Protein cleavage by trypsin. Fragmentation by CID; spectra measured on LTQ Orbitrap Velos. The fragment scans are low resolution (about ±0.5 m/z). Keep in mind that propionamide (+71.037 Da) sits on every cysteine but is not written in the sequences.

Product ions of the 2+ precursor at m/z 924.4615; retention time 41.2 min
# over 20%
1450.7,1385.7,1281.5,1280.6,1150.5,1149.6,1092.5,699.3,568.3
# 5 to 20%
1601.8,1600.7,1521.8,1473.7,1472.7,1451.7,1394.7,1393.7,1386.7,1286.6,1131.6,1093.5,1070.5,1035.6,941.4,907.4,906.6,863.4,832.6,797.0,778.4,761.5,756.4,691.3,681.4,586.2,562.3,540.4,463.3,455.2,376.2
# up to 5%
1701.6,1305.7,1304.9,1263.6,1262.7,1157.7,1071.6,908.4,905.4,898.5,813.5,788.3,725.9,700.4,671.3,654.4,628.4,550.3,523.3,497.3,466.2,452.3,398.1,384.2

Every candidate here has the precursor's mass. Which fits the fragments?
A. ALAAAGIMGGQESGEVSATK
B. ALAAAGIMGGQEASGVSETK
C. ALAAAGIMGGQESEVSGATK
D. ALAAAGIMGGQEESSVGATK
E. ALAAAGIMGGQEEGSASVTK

C, which is ALAAAGIMGGQESEVSGATK. Matched b and y ions: 25 for A, 23 for B, 31 for C, 27 for D and 23 for E.

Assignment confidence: firm
Peak annotations:
y4: 376.2
y5: 463.3
y6: 562.3
y7: 691.3
y8: 778.4
y9: 907.4
y10: 1035.6
y11: 1092.5
y12: 1149.6
y13: 1280.6
y14: 1393.7
y15: 1450.7
y15++: 725.9
y16: 1521.8
y16++: 761.5
y17++: 797.0
y18++: 832.6
b5: 398.1
b6: 455.2
b7: 568.3
b8: 699.3
b9: 756.4
b10: 813.5
b11: 941.4
b12: 1070.5
b13: 1157.7
b14: 1286.6
b15: 1385.7
b16: 1472.7
b18: 1600.7
y12-H2O: 1131.6
y13-H2O: 1262.7
b7-H2O: 550.3
b8-H2O: 681.4
a7: 540.4
a8: 671.3
b8 iso1: 700.4
y9 iso1: 908.4
b12 iso1: 1071.6
y11 iso1: 1093.5
y12 iso1: 1150.5
y13 iso1: 1281.5
b15 iso1: 1386.7
y14 iso1: 1394.7
y15 iso1: 1451.7
b16 iso1: 1473.7
b18 iso1: 1601.8